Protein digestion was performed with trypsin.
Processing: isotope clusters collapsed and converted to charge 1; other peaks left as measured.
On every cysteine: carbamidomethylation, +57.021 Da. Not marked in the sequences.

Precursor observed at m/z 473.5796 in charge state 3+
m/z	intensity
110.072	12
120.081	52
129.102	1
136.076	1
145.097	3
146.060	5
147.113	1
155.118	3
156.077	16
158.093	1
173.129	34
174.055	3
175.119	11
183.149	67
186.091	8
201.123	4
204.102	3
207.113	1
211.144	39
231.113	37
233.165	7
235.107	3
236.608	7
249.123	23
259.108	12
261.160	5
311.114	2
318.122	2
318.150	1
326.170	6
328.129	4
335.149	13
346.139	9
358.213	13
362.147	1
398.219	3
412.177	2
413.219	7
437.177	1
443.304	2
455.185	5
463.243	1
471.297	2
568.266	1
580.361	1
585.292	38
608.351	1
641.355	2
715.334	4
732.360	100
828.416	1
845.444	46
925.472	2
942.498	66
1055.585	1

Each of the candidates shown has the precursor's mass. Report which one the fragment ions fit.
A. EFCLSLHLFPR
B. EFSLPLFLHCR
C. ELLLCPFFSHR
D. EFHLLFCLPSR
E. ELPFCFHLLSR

Option B. A count of matched b and y ions gives 1 for A, 8 for B, 1 for C, 1 for D and 1 for E.

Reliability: high
Peaks accounted for:
  110.072 imm H
  120.081 imm F
  158.093 y1-NH3
  173.129 SL-CO internal
  175.119 y1
  183.149 LP-CO internal
  201.123 SL internal
  207.113 FS-CO internal
  211.144 LP internal
  233.165 LF-CO internal
  235.107 FS internal
  236.608 y3(2+)
  249.123 a2
  259.108 b2-H2O
  261.160 LF internal
  318.122 y2-NH3
  335.149 y2
  346.139 b3-H2O
  358.213 PLF internal
  398.219 FLH internal
  455.185 y3-NH3
  463.243 y7-NH3(2+)
  471.297 LPLF internal
  568.266 y4-NH3
  585.292 y4
  608.351 PLFLH internal
  715.334 y5-NH3
  732.360 y5
  828.416 y6-NH3
  845.444 y6
  925.472 y7-NH3
  942.498 y7
  1055.585 y8